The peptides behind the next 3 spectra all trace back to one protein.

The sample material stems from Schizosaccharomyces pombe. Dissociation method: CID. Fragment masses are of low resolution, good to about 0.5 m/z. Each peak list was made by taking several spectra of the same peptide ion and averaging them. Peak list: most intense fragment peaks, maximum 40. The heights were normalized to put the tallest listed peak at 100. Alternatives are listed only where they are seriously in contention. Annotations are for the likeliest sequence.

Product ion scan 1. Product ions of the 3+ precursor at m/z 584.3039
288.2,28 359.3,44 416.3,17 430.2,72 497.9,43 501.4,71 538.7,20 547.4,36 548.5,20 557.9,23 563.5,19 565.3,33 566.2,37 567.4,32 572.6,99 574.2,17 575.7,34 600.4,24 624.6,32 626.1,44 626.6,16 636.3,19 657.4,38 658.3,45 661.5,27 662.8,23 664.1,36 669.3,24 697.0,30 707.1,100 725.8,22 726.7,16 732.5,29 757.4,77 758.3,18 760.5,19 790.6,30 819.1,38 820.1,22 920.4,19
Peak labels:
- 288.2: y2 +LR
- 359.3: y3 +A
- 430.2: y4 +A
- 501.4: y5 +A
- 600.4: y6 +V
- 657.4: y7 +G
- 416.3: y9^2+ +SS
- 497.9: y10^2+ +Y
- 547.4: y11^2+ +V
- 658.3: b7
- 757.4: b8 +V
- 920.4: b9 +Y
- 626.1: b13^2+
- 661.5: b14^2+ +A
- 697.0: b15^2+ +A
- 732.5: b16^2+ +A
- 758.3: b8 M+1
Top hit: ASDLEAAVYSSGVAAALR [near certain, 99%]

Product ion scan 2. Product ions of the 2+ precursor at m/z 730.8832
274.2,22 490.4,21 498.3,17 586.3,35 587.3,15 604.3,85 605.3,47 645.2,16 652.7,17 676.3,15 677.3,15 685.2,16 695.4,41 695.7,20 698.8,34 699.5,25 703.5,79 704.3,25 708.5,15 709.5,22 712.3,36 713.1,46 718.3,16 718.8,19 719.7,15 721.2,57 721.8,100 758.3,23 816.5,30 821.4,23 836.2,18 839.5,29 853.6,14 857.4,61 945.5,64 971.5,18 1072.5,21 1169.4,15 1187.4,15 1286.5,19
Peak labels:
- 274.2: y2 +VR
- 490.4: y4 +TD
- 604.3: y5 +N
- 703.5: y6 +V
- 816.5: y7 +L
- 945.5: y8 +E
- 645.2: b6
- 758.3: b7 +L
- 857.4: b8 +V
- 971.5: b9 +N
- 1072.5: b10 +T
- 1187.4: b11 +D
- 1286.5: b12 +V
- 586.3: y5-18
- 498.3: b5-18
- 839.5: b8-18
- 721.8: parent-18^2+
Top hit: DSLSIELVNTDVR [near certain, 99%]

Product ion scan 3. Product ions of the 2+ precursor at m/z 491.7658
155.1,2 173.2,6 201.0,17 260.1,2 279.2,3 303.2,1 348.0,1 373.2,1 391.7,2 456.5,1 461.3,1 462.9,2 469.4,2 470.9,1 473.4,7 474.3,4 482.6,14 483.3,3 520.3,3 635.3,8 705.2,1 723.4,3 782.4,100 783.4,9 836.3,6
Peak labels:
- 260.1: y2 +IK
- 373.2: y3 +L
- 520.3: y4 +F
- 635.3: y5 +D
- 782.4: y6 +F
- 201.0: b2 +AE
- 723.4: b6
- 836.3: b7 +I
- 705.2: b6-18
- 173.2: a2
- 482.6: parent-18^2+
- 783.4: y6 M+1
Top hit: AEFDFLIK [near certain, 99%]

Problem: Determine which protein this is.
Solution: Phosphoacetylglucosamine mutase 1 (SPAC13C5.05c, Q09687).

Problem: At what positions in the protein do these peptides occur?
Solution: ASDLEAAVYSSGVAAALR (18-35), AEFDFLIK (88-95), DSLSIELVNTDVR (217-229).

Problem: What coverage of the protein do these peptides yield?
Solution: Residue count: 39 covered of 518 total (8%).